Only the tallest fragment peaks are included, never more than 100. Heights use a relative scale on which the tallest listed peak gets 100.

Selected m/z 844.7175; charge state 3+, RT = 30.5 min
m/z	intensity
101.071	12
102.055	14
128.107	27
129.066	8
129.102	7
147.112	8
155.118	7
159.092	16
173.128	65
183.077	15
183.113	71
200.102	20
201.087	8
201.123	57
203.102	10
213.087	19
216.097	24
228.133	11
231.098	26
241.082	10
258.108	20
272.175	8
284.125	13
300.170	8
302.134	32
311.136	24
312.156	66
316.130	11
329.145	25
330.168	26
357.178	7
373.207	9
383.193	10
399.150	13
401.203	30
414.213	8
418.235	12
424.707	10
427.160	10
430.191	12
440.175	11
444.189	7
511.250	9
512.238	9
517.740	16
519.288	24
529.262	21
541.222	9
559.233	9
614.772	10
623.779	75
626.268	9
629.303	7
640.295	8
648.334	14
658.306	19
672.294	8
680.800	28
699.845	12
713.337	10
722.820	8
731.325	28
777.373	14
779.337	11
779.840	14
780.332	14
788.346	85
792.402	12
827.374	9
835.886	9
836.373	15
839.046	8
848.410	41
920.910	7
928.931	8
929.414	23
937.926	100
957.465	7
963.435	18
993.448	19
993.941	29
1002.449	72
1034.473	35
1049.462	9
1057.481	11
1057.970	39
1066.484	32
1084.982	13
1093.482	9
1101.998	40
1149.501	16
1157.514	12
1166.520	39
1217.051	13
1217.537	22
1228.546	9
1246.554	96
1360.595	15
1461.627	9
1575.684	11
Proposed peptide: VTEAQEWLNTNPDADAEETRDK, probability 0.99
Modified residues: none
Chemical formula: C105H162N30O43
Calculated monoisotopic mass: 2531.1412 Da
Error: -4.2 ppm
Bond coverage: 18 of 21
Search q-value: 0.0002
Source protein: Chaperonin protein BiP (BN1205_095730, A0A0F7V8D8)
Taxon: Toxoplasma gondii
Neutral mass: 2531.131 Da
Order taken from the database: W7-L8, T19-D21
What each peak is:
* 937.93 = y16(2+)
* 1246.55 = y11
* 788.35 = y14(2+)
* 623.78 = y11(2+)
* 1002.45 = y17(2+)
* 183.11 = b2-18
* 312.16 = b3-18
* 173.13 = a2
* 201.12 = b2
* 848.41 = y7
* 1102.00 = y19(2+)
* 1166.52 = y20(2+)
* 1057.97 = y18-17(2+)
* 1034.47 = y9
* 1066.48 = y18(2+)
* 302.13 = TEA internal
* 401.20 = b4
* 993.94 = y17-17(2+)
* 680.80 = y12(2+)
* 731.33 = y13(2+)
* 231.10 = TE internal
* 330.17 = b3
* 329.15 = EAQ internal
* 216.10 = NT internal
* 311.14 = EAQ-18 internal
* 519.29 = y4
* 929.41 = y16-17(2+)
* 529.26 = b5
* 258.11 = QE internal
* 200.10 = AQ internal
* 213.09 = PD internal
* 993.45 = y17-18(2+)
* 658.31 = b6
* 963.44 = y8
* 1149.50 = y10
* 159.09 = W immonium
* 517.74 = y9(2+)
* 1360.60 = y12
* 836.37 = y15-17(2+)
* 183.08 = EA-18 internal
* 779.84 = y14-17(2+)
* 648.33 = y5
* 102.06 = E immonium
* 777.37 = y6
* 1217.05 = y21(2+)
* 284.13 = PDA internal
* 399.15 = PDAD internal
* 1157.51 = y20-18(2+)
* 430.19 = TEAQ internal
* 101.07 = Q immonium
* 1575.68 = y14
* 779.34 = y14-18(2+)
* 316.13 = EW internal
* 1057.48 = y18-18(2+)
* 228.13 = LN internal
* 614.77 = y11-18(2+)
* 383.19 = b4-18
* 203.10 = TE-28 internal
* 424.71 = y7(2+)
* 1228.55 = y11-18
* 512.24 = b5-17
* 835.89 = y15-18(2+)
* 511.25 = b5-18
* 373.21 = a4
* 1093.48 = y19-17(2+)
* 640.30 = b6-18
* 201.09 = EA internal
* 928.93 = y16-18(2+)
* 839.05 = prec-17(3+)
* 147.11 = y1
* 272.18 = WL-28 internal
* 672.29 = y12-17(2+)
* 414.21 = WLN internal
* 300.17 = WL internal
* 957.47 = b8
* 129.10 = y1-18
* 444.19 = QEW internal

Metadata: Sample: Toxoplasma gondii RH. Sample conditions: strain: RH Δku80 TATi; material: tachyzoites; treatment: biotin; dose: 150 µM; time: 24 h; medium: ED1 medium in human foreskin fibroblasts; extract: streptavidin pulldown. Proteolysis: trypsin. Acquired on Q Exactive.